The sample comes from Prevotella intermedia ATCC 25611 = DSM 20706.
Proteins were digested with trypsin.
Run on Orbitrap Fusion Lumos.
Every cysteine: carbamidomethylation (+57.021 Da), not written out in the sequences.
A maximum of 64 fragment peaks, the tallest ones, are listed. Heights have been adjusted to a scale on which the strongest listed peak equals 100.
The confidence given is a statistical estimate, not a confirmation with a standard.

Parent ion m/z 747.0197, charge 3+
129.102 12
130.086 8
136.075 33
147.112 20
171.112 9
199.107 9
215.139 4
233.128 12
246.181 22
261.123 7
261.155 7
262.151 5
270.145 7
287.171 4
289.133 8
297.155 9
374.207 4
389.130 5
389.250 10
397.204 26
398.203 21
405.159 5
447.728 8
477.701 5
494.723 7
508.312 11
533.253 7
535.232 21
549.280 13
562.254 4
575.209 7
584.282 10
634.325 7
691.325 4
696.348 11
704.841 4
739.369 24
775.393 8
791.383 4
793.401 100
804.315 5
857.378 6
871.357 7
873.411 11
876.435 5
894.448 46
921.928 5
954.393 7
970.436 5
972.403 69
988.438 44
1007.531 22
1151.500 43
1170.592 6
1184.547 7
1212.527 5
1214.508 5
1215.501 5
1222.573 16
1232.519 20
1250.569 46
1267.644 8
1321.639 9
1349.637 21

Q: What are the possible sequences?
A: TPAQWGTDDPYLTPFCKGGK
Probability correct: 99%

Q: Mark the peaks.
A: y1-H2O at 129.102, y1-NH3 at 130.086, immonium Y at 136.075, y1 at 147.112, a2 at 171.112, b2 at 199.107, internal-LT at 215.139, internal-PY-CO at 233.128, internal-PY at 261.123, y3 at 261.155, b3 at 270.145, internal-CK at 289.133, internal-PAQ at 297.155, internal-PYL at 374.207, internal-GTDD at 389.130, y4 at 389.250, y7 2+ at 397.204, b4 at 398.203, internal-PFC at 405.159, y8 2+ at 447.728, internal-PFCK at 533.253, y5 at 549.280, b5 at 584.282, y11 2+ at 634.325, y6 at 696.348, y7 at 793.401, b8 at 857.378, y8-H2O at 876.435, y8 at 894.448, b9-H2O at 954.393, b9 at 972.403, y9 at 1007.531, y10 at 1170.592, b11-H2O at 1214.508, b11-NH3 at 1215.501, b11 at 1232.519, y11 at 1267.644

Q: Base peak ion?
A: m/z 793.401: y7, the last 7 residues (PFCKGGK), charge 1+.

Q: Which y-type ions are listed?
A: y1, y3, y4, y5, y6, y7, y8, y9, y10 and y11.